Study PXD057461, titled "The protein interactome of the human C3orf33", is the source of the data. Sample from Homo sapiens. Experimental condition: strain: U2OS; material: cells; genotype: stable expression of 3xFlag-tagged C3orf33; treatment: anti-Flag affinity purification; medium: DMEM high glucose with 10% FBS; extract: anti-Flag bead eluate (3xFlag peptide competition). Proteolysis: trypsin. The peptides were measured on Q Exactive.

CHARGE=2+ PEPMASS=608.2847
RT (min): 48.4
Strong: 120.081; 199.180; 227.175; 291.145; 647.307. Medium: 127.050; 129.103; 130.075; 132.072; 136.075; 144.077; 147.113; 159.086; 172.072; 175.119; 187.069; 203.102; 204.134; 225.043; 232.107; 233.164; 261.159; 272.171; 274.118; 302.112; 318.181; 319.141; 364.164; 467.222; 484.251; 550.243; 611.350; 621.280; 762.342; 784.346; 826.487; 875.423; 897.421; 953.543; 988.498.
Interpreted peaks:
- F immonium, 120.081
- a2+, 291.145
- y3+, 364.164
- y6+, 784.346
- b2+, 319.141
- b1+, 172.072
- Y immonium, 136.075
- y4+, 550.243
- y5+, 621.280
- a1+, 144.077
- y1-H2O+, 129.103
- b2-NH3+, 302.112
- y2+, 204.134
- y7+, 897.421
- y1+, 147.113
Likeliest peptide: [Carbamidomethyl]-NFLYAWC[Carbamidomethyl]GK
Confidence: favoured
Observed mass: 1214.555 Da